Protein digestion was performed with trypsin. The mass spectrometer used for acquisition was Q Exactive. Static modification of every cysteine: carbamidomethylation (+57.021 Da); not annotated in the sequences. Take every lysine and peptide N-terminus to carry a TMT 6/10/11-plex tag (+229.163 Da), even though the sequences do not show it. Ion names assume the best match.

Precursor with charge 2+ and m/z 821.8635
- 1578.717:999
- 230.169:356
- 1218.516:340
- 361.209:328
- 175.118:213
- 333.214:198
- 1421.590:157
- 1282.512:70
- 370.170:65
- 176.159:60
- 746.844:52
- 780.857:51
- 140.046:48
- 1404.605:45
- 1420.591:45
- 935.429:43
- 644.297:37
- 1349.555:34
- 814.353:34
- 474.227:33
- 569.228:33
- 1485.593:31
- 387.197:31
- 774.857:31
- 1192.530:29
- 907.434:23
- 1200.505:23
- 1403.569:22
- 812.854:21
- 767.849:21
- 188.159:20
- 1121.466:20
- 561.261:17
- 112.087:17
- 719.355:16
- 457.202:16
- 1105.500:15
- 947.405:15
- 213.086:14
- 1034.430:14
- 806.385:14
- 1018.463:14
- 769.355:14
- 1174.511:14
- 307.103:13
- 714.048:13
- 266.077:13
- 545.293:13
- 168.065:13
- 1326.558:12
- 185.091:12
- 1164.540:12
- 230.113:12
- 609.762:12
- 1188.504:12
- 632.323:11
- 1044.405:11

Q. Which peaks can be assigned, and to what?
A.
y1 +R: 175.118
y3 +PD: 387.197
y4 +S: 474.227
y5 +S: 561.261
y12: 1282.512
b1 +M: 361.209
b3 +PS: 545.293
b4 +S: 632.323
b5 +S: 719.355
b6 +S: 806.385
b7 +E: 935.429
y3-NH3: 370.170
y4-NH3: 457.202
y6-CH4SO: 644.297
y9-CH4SO: 947.405
y10-CH4SO: 1034.430
y11-CH4SO: 1121.466
y12-CH4SO: 1218.516
b8-CH4SO: 1018.463
b9-CH4SO: 1105.500
b10-CH4SO: 1192.530
b12-CH4SO: 1404.605
a1: 333.214
a7: 907.434
precursor-H2O²⁺: 812.854
R-NH3 immonium: 112.087
cleaved tag: 230.169

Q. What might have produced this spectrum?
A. MPSSSSEM[Oxidation]SSPDR
Estimated confidence: 0.99

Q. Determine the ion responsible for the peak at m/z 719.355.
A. m/z 719.355 represents b5, namely the first 5 residues (MPSSS), charge 1+.